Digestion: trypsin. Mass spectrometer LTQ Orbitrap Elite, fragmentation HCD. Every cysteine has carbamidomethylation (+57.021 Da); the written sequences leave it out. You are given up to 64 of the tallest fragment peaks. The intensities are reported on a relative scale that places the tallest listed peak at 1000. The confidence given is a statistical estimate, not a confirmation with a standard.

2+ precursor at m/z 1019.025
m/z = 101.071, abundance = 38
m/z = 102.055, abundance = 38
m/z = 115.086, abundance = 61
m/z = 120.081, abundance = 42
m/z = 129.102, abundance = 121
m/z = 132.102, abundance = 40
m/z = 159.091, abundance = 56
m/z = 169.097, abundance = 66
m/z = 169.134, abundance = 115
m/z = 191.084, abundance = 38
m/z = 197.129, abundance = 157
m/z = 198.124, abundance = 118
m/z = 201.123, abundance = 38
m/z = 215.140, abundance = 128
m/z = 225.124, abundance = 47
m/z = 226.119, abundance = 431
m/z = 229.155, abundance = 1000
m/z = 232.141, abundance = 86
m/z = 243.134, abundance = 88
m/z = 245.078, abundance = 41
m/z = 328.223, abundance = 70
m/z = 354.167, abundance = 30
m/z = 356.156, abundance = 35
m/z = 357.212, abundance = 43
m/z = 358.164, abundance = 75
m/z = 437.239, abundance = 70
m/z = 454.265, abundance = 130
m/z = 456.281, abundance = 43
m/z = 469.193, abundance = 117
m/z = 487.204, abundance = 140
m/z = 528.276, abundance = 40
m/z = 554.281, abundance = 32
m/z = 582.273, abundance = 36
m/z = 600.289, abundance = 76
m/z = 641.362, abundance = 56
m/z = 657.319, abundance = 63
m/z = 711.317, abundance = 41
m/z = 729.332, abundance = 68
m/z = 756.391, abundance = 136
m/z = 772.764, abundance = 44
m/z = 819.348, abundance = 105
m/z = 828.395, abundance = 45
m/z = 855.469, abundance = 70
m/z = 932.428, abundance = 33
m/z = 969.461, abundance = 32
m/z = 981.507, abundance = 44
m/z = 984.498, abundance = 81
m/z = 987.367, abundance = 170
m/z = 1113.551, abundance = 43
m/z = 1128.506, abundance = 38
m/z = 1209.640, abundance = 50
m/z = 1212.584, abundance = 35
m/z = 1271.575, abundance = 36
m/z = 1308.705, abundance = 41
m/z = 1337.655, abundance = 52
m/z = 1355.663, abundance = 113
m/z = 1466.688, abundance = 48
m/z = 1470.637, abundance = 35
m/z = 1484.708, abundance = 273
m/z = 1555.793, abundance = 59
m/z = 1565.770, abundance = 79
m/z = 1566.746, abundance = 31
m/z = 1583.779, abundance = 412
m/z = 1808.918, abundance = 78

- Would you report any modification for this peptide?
  None.

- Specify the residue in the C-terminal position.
  Residue: leucine or isoleucine (L/I).

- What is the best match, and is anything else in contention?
  ELEDLEVDGQKVEVPQPL
Confidence: 0.99

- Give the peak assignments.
  101.071: immonium Q; 102.055: a1; 132.102: y1; 169.134: int(VP-CO); 197.129: int(VP); 198.124: int(PQ-CO); 215.140: a2; 225.124: b2-H2O; 226.119: int(PQ); 229.155: y2; 243.134: b2; 245.078: int(ED); 354.167: b3-H2O; 357.212: y3; 437.239: y4-NH3; 454.265: y4; 456.281: int(KVEV); 469.193: b4-H2O; 487.204: b4; 582.273: b5-H2O; 600.289: b5; 711.317: b6-H2O; 729.332: b6; 828.395: b7; 1128.506: b10; 1209.640: y11; 1308.705: y12; 1337.655: b12-H2O; 1355.663: b12; 1466.688: b13-H2O; 1484.708: b13; 1555.793: a14; 1565.770: b14-H2O; 1566.746: b14-NH3; 1583.779: b14; 1808.918: b16

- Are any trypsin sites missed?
  The missed-cleavage count is 1, with no cut after K11.

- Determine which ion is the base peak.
  m/z 229.155 is due to y2, that is, the last 2 residues (PL), charge 1+.

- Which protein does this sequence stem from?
  RNA cytosine C(5)-methyltransferase NSUN2 (NSUN2, Q08J23), residues 101 to 118.

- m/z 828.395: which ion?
  m/z: 828.395 | Ion: b7 | Description: the first 7 residues (ELEDLEV), charge 1+